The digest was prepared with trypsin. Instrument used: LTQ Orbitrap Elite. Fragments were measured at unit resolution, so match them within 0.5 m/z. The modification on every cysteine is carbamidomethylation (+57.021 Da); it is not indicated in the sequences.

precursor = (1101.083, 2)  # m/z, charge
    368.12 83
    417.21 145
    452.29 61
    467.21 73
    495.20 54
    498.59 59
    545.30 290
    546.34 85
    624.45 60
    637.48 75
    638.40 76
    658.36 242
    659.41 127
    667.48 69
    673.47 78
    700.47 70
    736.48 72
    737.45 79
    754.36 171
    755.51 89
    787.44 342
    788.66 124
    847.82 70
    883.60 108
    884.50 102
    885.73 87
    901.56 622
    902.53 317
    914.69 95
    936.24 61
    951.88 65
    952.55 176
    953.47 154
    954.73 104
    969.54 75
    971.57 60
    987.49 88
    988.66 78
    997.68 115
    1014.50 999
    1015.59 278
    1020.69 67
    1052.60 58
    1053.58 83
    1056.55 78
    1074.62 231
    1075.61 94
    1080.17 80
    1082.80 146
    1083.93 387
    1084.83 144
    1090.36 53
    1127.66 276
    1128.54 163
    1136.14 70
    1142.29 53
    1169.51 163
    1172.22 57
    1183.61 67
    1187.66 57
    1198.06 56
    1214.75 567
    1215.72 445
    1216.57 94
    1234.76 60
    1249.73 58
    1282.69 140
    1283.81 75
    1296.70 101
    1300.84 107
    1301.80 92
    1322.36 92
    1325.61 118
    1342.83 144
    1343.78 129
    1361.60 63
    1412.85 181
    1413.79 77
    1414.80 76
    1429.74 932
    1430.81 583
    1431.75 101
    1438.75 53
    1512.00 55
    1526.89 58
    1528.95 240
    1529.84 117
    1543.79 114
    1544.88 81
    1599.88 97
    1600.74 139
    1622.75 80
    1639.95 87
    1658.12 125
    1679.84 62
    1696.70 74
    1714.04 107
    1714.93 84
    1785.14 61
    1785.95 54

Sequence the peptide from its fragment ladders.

The precursor m/z of 1101.083 at charge 2+ translates to a neutral mass of 2200.151 Da.

y ladder (C-terminus first), start = water + proton (19.018):
y? 417.21: +398.19 = an unread stretch
y? 545.30: +128.09 = K/Q
y? 658.36: +113.06 = L/I
y? 787.44: +129.08 = E
y? 901.56: +114.12 = N
y? 1014.50: +112.94 = L/I
y? 1127.66: +113.16 = L/I
y? 1214.75: +87.09 = S
y? 1342.83: +128.08 = K/Q
y? 1429.74: +86.91 = S
y? 1528.95: +99.21 = V
y? 1599.88: +70.93 = A
y? 1714.04: +114.16 = N
From: last y ion; to: whole peptide (MH+); difference: 487.12 = an unread stretch

Series: b; read from: N-terminus; start: a proton (1.007):
b? 673.47: +672.46 = an unread stretch
b? 987.49: +314.02 = a gap that fits K/Q + W (order open)
b? 1074.62: +87.13 = S
b? 1187.66: +113.04 = L/I
b? 1300.84: +113.18 = L/I
b? 1414.80: +113.96 = N
b? 1543.79: +128.99 = E

These singly charged ions give only part of the sequence: <gap 487.12>NAVS(K/Q)SLLNEL(K/Q)<gap 398.19>. Leu and Ile weigh the same, so both are written L.

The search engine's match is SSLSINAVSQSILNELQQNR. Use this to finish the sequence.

SSLSI accounts for the 487.12 gap (calc. 487.264).
QNR accounts for the 398.19 gap (calc. 398.203).
Its calculated mass is 2200.145 Da, and the precursor gives 2200.151.

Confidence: very high, 99%
Peaks accounted for: y3 +QNR at 417.21, y4 +Q at 545.30, y5 +L at 658.36, y6 +E at 787.44, y7 +N at 901.56, y8 +L at 1014.50, y9 +I at 1127.66, y10 +S at 1214.75, y11 +Q at 1342.83, y12 +S at 1429.74, y13 +V at 1528.95, y14 +A at 1599.88, y15 +N at 1714.04, b7 at 673.47, b10 +VSQ at 987.49, b11 +S at 1074.62, b12 +I at 1187.66, b13 +L at 1300.84, b14 +N at 1414.80, b15 +E at 1543.79, y12-NH3 at 1412.85, b8-H2O at 754.36, b10-H2O at 969.54, b11-H2O at 1056.55, b13-H2O at 1282.69, b15-NH3 at 1526.89, b16-NH3 at 1639.95, y4 iso1 at 546.34, y5 iso1 at 659.41, y7 iso1 at 902.53, y8 iso1 at 1015.59, b11 iso1 at 1075.61, y9 iso1 at 1128.54, y10 iso1 at 1215.72, b13 iso1 at 1301.80, y11 iso1 at 1343.78, y12-NH3 iso1 at 1413.79, y12 iso1 at 1430.81, y13 iso1 at 1529.84, b15 iso1 at 1544.88, y15 iso1 at 1714.93